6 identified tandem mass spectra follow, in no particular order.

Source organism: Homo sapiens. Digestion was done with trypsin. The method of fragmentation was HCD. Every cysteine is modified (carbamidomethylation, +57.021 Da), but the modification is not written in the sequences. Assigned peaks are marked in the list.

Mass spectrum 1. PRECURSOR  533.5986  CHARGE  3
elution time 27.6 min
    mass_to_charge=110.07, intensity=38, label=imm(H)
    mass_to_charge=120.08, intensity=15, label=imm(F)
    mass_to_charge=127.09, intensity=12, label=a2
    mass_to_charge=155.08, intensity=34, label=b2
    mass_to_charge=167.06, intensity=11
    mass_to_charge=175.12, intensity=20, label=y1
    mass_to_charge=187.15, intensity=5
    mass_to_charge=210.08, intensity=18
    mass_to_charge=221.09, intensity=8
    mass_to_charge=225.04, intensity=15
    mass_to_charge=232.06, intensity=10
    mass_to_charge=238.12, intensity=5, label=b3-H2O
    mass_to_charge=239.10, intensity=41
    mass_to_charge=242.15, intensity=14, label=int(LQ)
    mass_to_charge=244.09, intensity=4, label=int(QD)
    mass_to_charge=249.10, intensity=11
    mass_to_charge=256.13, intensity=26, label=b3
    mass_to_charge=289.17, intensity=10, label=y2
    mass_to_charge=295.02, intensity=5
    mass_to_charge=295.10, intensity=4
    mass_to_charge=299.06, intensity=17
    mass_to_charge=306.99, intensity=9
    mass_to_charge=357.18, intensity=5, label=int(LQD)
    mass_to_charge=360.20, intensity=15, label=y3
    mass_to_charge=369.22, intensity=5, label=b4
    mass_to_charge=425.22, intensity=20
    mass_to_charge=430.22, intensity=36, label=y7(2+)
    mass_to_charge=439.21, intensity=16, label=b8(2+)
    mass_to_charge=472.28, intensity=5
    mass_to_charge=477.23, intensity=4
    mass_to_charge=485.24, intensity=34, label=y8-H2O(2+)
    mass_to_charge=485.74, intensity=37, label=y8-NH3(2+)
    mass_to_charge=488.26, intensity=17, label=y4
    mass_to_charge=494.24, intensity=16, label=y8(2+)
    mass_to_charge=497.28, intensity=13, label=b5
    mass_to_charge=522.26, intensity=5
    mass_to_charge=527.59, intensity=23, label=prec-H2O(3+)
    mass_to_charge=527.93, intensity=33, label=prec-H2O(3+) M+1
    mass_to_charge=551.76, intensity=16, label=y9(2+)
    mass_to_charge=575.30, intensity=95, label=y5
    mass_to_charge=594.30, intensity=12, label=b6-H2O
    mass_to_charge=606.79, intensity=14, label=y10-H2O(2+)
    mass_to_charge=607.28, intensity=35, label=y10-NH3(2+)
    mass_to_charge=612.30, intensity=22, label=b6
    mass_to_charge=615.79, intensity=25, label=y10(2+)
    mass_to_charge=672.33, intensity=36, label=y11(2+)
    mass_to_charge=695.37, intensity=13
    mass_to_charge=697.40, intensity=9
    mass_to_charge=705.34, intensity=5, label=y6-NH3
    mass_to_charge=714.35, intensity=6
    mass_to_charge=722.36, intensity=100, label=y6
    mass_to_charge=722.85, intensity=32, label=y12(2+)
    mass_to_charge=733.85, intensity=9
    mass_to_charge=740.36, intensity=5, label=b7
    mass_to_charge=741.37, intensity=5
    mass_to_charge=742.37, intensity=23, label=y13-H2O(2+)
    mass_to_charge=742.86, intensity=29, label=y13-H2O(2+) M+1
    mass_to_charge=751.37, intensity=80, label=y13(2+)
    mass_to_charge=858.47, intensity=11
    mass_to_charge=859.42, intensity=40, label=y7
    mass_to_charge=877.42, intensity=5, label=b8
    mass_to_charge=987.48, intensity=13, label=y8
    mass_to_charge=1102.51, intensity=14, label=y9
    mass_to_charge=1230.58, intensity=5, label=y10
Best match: PGTLQDQHFSQANR
Match probability: 99%
Formula: C67H103N23O23

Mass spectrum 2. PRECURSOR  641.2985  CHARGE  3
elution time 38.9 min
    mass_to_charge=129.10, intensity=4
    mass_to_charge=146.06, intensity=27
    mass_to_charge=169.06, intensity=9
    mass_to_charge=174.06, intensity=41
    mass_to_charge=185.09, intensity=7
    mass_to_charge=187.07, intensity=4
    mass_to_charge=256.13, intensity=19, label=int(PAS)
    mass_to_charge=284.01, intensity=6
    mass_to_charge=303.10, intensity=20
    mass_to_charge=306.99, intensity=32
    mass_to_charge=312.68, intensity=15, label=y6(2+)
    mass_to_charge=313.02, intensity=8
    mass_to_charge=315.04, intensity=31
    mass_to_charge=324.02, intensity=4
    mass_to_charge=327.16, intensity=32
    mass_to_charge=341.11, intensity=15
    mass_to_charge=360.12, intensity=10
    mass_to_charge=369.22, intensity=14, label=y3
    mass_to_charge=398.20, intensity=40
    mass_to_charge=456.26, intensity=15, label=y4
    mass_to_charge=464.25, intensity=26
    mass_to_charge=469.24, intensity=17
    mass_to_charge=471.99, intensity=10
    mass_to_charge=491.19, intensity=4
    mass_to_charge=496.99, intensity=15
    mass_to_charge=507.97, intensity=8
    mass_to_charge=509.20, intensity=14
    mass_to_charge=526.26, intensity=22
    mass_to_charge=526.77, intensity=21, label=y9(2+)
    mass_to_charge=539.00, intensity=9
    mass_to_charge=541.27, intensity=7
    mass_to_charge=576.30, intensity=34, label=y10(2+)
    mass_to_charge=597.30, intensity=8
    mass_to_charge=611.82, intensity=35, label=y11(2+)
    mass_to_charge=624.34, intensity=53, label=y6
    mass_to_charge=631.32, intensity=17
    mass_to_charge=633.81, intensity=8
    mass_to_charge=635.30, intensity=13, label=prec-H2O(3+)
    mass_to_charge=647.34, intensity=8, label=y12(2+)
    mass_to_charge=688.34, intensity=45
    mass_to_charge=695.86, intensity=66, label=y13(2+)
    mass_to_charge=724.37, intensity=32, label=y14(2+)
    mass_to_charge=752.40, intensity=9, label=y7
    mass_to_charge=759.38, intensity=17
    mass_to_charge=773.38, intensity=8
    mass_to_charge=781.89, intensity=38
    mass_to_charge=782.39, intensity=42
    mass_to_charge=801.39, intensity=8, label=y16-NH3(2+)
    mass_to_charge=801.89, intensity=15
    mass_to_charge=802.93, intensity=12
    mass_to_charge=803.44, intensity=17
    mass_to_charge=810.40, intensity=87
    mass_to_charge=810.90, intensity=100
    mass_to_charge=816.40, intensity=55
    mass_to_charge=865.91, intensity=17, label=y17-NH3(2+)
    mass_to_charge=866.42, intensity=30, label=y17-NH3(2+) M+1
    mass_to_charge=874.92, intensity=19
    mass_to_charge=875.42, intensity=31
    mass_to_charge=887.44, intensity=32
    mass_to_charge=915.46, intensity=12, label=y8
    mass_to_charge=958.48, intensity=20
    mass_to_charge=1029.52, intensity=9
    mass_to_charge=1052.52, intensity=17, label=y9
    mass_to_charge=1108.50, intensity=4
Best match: (carb)-MEGNGPAAVHYQPASPPR
Match probability: 90%
Formula: C82H124N26O26S

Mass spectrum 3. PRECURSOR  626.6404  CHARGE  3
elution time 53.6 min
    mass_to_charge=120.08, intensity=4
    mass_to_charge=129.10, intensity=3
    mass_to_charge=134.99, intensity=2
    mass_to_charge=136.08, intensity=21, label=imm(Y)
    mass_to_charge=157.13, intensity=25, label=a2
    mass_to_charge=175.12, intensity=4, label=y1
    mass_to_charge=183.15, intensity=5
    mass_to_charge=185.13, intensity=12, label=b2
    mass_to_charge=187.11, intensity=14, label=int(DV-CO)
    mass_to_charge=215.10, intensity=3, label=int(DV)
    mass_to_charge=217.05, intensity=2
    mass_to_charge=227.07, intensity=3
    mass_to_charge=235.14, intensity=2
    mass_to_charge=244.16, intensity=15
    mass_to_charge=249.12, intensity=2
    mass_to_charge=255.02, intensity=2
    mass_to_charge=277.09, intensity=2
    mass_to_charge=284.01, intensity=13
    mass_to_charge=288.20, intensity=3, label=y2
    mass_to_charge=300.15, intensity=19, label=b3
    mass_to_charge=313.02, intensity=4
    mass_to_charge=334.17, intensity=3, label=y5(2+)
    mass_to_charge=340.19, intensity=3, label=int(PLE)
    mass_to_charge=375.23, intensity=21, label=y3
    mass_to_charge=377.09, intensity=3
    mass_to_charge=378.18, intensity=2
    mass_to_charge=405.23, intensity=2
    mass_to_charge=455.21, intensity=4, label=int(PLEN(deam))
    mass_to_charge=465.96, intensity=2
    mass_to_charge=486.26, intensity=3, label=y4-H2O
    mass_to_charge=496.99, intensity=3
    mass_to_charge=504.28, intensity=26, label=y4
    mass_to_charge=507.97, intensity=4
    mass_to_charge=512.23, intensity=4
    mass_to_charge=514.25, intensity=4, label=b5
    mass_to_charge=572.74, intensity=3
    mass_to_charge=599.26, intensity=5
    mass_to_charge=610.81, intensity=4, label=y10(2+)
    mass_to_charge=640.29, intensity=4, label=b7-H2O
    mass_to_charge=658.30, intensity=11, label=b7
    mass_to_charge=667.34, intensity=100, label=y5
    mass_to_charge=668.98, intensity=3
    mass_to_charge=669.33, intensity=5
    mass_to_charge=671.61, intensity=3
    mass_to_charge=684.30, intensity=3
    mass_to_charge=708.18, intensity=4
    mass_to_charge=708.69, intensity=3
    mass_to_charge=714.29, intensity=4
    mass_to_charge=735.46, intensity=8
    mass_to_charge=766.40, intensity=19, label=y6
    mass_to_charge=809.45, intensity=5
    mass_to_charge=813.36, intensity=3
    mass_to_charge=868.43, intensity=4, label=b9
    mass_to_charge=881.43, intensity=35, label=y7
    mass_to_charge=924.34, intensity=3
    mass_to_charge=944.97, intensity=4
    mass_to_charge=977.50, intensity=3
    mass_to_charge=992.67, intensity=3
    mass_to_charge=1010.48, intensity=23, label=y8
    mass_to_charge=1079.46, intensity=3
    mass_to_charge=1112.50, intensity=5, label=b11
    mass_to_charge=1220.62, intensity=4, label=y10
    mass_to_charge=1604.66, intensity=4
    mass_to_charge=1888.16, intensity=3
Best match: ALDVDSGPLEN(deam)VYESIR
Match probability: 99%
Formula: C81H128N20O31

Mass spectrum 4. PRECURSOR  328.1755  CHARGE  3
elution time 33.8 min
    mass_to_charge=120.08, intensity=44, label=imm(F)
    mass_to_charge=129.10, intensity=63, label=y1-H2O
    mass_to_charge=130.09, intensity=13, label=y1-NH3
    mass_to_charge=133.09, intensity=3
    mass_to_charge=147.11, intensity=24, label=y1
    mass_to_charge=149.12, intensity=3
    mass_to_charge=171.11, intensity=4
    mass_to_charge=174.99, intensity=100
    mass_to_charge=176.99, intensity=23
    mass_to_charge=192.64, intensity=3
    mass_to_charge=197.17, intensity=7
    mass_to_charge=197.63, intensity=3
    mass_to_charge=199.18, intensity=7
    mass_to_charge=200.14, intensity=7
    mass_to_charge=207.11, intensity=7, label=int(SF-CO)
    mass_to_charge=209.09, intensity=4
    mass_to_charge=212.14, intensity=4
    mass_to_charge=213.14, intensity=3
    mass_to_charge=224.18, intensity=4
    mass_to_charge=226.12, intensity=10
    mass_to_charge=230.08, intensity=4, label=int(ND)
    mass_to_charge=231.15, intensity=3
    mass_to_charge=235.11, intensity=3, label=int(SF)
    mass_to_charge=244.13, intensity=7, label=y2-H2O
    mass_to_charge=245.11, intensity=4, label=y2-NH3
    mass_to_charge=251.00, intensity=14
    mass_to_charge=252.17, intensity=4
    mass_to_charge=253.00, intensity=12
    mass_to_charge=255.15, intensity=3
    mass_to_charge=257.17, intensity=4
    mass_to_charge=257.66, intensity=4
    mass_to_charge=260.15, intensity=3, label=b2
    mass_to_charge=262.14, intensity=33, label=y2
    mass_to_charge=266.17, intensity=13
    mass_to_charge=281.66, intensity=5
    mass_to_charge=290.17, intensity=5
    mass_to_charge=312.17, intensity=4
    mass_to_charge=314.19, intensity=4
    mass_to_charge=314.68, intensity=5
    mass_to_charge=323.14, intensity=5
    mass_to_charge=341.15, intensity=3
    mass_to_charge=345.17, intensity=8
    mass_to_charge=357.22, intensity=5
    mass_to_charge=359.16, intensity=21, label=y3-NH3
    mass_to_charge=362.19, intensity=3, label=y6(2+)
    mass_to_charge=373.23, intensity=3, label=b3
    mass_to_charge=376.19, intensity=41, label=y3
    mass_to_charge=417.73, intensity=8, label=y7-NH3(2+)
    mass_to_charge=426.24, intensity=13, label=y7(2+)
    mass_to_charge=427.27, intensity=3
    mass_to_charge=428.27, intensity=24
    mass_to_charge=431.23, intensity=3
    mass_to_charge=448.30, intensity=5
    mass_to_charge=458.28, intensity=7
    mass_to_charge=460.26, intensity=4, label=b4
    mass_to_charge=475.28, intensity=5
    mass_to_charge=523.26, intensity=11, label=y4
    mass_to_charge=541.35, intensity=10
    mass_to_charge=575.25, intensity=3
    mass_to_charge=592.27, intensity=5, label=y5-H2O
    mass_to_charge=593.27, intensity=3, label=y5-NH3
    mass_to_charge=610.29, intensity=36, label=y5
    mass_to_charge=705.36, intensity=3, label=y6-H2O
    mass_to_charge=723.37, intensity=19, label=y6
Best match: MKISFNDK
Match probability: 99%
Formula: C43H71N11O13S

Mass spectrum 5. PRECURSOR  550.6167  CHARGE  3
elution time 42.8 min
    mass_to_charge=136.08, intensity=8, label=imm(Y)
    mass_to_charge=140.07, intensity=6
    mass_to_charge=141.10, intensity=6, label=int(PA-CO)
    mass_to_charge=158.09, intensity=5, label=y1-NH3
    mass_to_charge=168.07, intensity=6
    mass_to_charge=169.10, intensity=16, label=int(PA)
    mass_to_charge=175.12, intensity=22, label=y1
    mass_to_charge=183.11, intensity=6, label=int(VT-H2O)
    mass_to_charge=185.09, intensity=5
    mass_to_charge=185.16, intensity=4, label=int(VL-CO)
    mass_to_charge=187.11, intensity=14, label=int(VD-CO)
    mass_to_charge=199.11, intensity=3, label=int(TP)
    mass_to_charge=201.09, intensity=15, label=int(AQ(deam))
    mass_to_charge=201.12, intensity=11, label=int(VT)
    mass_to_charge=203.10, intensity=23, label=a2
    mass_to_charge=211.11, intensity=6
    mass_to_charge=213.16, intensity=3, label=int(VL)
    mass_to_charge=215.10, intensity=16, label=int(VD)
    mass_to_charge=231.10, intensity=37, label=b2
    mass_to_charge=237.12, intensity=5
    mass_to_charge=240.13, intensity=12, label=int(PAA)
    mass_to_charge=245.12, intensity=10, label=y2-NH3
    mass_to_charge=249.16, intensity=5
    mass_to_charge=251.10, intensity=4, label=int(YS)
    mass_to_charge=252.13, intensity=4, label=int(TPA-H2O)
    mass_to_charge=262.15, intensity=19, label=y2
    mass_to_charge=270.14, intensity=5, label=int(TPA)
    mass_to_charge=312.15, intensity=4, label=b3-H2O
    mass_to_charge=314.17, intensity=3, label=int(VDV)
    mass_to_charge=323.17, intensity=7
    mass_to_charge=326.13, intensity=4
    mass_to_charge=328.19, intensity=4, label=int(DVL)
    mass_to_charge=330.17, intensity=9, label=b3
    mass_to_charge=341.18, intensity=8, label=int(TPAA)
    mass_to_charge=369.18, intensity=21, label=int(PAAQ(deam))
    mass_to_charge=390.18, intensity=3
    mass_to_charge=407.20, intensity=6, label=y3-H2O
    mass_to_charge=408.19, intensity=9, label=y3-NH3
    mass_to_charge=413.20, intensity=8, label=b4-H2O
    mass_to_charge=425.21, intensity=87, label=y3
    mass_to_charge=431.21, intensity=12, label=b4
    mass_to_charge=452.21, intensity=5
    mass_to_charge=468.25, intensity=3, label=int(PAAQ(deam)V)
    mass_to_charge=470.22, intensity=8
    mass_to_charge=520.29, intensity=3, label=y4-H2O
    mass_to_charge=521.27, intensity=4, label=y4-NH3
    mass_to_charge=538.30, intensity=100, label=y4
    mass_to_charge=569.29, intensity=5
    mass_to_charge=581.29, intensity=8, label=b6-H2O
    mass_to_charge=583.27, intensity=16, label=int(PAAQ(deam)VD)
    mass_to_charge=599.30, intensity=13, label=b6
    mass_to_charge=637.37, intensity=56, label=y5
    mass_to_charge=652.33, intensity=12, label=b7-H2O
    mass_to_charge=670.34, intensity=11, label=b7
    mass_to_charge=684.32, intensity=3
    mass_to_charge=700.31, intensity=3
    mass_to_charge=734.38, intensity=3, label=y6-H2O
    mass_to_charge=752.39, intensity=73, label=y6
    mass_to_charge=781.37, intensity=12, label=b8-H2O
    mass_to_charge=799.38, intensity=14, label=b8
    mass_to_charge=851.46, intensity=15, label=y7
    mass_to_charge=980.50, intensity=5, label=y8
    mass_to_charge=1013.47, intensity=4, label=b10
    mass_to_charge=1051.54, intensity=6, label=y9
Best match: TEVTPAAQ(deam)VDVLYSR
Match probability: 99%
Formula: C72H116N18O26

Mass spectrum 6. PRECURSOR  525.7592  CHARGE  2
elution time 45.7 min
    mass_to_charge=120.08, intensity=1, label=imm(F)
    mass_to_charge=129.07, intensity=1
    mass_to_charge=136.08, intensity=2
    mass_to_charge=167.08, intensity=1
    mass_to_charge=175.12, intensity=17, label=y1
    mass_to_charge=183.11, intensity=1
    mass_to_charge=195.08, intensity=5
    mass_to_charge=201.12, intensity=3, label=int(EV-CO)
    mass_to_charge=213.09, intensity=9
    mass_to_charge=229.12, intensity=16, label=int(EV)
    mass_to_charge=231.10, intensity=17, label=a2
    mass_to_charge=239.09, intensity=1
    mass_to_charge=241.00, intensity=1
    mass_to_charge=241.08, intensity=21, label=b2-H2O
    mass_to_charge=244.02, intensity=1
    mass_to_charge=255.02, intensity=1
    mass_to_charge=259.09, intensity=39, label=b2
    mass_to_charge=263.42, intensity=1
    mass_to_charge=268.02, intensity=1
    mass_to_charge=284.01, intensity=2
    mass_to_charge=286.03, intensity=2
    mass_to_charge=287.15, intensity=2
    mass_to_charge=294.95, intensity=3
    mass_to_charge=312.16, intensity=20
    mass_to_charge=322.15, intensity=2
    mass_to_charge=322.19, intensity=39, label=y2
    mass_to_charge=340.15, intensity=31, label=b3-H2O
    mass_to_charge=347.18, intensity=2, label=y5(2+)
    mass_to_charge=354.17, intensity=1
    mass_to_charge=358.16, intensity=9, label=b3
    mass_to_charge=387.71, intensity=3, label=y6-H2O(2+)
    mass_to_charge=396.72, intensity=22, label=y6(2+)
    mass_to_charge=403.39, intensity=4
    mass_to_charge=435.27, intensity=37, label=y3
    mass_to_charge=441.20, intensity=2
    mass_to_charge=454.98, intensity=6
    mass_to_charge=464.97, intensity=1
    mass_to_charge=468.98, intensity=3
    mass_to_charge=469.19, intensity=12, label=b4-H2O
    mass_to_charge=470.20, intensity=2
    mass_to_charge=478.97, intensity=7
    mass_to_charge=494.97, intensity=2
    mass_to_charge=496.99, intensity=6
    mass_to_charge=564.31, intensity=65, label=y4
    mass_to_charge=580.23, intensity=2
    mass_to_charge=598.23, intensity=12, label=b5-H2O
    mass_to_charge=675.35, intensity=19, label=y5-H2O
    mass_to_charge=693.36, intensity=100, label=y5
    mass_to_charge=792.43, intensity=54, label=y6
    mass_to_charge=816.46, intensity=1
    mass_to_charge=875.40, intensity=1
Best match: EEVEELFR
Match probability: 99%
Formula: C46H71N11O17